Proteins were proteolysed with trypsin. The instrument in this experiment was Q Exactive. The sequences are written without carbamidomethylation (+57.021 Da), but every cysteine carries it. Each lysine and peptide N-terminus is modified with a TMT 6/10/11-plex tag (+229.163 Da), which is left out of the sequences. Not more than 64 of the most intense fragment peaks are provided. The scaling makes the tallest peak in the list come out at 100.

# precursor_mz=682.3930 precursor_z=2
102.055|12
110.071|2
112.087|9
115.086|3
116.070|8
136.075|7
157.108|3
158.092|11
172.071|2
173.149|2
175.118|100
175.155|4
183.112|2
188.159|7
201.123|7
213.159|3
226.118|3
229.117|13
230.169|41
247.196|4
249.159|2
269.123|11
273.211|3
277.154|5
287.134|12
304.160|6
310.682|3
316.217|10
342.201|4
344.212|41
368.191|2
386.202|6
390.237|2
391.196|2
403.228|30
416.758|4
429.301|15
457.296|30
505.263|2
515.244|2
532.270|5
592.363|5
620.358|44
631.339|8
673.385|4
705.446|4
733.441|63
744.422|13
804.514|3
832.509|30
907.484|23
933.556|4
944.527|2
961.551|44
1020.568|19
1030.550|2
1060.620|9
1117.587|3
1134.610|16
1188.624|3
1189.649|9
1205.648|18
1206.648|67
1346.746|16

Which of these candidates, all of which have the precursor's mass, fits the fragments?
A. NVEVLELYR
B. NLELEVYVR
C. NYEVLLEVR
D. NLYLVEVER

Option D. b and y ions that find a matching peak: 4 for A, 6 for B, 6 for C and 15 for D.

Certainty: near certain
Peaks accounted for:
175.118 → y1
304.160 → y2
403.228 → y3
532.270 → y4
631.339 → y5
744.422 → y6
907.484 → y7
1020.568 → y8
344.212 → b1
457.296 → b2
620.358 → b3
733.441 → b4
832.509 → b5
961.551 → b6
1060.620 → b7
157.108 → y1-H2O
158.092 → y1-NH3
287.134 → y2-NH3
386.202 → y3-NH3
515.244 → y4-NH3
944.527 → b6-NH3
316.217 → a1
429.301 → a2
592.363 → a3
705.446 → a4
804.514 → a5
933.556 → a6
673.385 → parent-H2O++
201.123 → int VE-CO
213.159 → int LV
229.117 → int VE
249.159 → int LY-CO
277.154 → int LY
342.201 → int LVE
390.237 → int LYL
505.263 → int YLVE
102.055 → Imm-E
112.087 → Imm-R-NH3
136.075 → Imm-Y
230.169 → whole tag